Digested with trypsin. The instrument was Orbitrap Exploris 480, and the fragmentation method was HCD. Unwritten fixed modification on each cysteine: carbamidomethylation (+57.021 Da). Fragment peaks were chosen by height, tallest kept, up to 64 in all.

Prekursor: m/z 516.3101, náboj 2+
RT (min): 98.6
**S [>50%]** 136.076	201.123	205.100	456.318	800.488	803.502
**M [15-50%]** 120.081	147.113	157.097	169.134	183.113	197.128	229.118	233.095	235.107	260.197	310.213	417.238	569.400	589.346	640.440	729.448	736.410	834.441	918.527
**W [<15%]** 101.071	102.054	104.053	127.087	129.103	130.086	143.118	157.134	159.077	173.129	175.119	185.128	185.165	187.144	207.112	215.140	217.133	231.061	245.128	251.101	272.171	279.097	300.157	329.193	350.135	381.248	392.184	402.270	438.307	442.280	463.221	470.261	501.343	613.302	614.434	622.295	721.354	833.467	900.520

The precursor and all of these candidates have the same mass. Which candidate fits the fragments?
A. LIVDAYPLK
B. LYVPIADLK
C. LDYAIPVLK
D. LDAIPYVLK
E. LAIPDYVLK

C, which is LDYAIPVLK.

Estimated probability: 99%
Annotation: 147.113 [y1], 260.197 [y2], 456.318 [y4], 569.400 [y5], 640.440 [y6], 803.502 [y7], 918.527 [y8], 229.118 [b2], 392.184 [b3], 463.221 [b4], 129.103 [y1-H2O], 130.086 [y1-NH3], 438.307 [y4-H2O], 900.520 [y8-H2O], 201.123 [a2], 157.134 [AI-CO internal], 169.134 [PV-CO internal], 185.128 [AI internal], 197.128 [PV internal], 207.112 [YA-CO internal], 235.107 [YA internal], 251.101 [DY-CO internal], 279.097 [DY internal], 310.213 [IPV internal], 350.135 [DYA internal], 381.248 [AIPV internal], 136.076 [Imm-Y]
Likely also present: TMADLVAALK, 2+, precursor 516.79. Ions: 233.095 [b2], 402.270 [y4], 501.343 [y5], 729.448 [y7], 800.488 [y8]